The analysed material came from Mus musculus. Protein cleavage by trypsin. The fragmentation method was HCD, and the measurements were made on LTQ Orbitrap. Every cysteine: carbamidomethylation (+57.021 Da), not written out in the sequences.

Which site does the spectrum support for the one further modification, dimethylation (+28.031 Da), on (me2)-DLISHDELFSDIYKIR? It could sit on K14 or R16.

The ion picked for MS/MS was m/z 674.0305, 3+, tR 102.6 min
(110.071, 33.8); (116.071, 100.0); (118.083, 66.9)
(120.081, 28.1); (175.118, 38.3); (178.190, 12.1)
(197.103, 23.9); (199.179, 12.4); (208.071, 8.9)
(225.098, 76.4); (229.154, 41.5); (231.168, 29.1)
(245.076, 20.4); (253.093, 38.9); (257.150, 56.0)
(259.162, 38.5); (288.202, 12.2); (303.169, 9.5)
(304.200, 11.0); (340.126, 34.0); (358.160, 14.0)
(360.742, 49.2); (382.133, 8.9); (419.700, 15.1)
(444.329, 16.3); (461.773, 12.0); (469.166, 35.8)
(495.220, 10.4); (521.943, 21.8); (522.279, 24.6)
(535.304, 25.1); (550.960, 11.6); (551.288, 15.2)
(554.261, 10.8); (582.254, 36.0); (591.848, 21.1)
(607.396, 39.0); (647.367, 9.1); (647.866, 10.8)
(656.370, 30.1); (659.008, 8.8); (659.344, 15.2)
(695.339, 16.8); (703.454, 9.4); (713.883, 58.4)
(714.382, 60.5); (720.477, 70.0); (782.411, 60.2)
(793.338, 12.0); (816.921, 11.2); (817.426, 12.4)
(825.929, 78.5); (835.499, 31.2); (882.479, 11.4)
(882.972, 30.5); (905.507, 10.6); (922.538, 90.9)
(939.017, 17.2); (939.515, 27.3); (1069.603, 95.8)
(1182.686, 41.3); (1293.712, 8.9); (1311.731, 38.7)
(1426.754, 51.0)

The site turns out to be K14: (me2)-DLISHDELFSDIYK(me2)IR. Looking at y1 at 175.118 and y2 at 288.202, the match is with K14, not with R16.

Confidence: fairly high
Annotated peaks:
* 110.071 = Imm-H
* 116.071 = a1
* 120.081 = Imm-F
* 175.118 = y1
* 197.103 = SH-28 internal
* 225.098 = SH internal
* 229.154 = a2
* 245.076 = DE internal
* 253.093 = HD internal
* 257.150 = b2
* 288.202 = y2
* 304.200 = y4^2
* 340.126 = SHD internal
* 358.160 = DEL internal
* 360.742 = y5^2
* 382.133 = HDE internal
* 419.700 = b7^2
* 444.329 = y3
* 461.773 = y7^2
* 469.166 = SHDE internal
* 495.220 = HDEL internal
* 535.304 = y8^2
* 591.848 = y9^2
* 607.396 = y4
* 647.367 = y10-18^2
* 647.866 = y10-18^2 iso1
* 656.370 = y10^2
* 703.454 = y5-17
* 713.883 = y11^2
* 714.382 = y11^2 iso1
* 720.477 = y5
* 782.411 = y12^2
* 816.921 = y13-18^2
* 817.426 = y13-18^2 iso1
* 825.929 = y13^2
* 835.499 = y6
* 882.479 = y14^2
* 905.507 = y7-17
* 922.538 = y7
* 939.017 = y15^2
* 939.515 = y15^2 iso1
* 1069.603 = y8
* 1182.686 = y9
* 1293.712 = y10-18
* 1311.731 = y10
* 1426.754 = y11